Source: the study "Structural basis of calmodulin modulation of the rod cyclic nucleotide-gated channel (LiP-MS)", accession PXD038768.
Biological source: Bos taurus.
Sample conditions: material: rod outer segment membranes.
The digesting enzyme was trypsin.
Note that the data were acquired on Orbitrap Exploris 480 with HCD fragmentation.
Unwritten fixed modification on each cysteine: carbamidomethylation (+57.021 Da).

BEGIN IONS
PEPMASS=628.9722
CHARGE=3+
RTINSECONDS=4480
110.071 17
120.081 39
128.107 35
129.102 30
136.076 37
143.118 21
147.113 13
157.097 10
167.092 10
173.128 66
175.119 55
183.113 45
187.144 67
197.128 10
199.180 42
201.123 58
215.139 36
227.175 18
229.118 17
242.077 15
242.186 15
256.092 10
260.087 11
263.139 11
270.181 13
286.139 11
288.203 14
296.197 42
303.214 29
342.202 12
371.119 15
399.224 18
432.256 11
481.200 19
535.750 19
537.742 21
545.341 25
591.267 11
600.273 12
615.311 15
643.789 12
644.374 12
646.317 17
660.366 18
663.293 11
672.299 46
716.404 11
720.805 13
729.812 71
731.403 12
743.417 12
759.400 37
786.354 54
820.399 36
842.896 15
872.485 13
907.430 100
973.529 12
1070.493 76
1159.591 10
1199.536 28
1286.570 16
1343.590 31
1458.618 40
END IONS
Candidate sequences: {"VTLLDGSEYSCDLEKR": "99%"}
Mods: only the fixed ones; Monoisotopic mass: 1883.8935 Da; Bonds covered: 14 of 15; From protein: Protein 4.1 (EPB41L2, A0A3Q1LWK1); Neutral mass: 1883.895 Da
Fragment ions:
mz,ion
175.119,y1
303.214,y2
432.256,y3
545.341,y4
660.366,y5
820.399,y6
907.430,y7
1070.493,y8
535.750,y8^2
1199.536,y9
600.273,y9^2
1286.570,y10
643.789,y10^2
1343.590,y11
672.299,y11^2
1458.618,y12
729.812,y12^2
786.354,y13^2
842.896,y14^2
201.123,b2
591.267,y9-H2O^2
663.293,y11-H2O^2
720.805,y12-H2O^2
183.113,b2-H2O
296.197,b3-H2O
173.128,a2
187.144,internal TL-CO
197.128,internal TL-H2O
199.180,internal LL-CO
215.139,internal TL
227.175,internal LL
229.118,internal LD
242.077,internal DGS-H2O
260.087,internal DGS
286.139,internal LDG
342.202,internal LLD
399.224,internal LLDG
136.076,immonium Y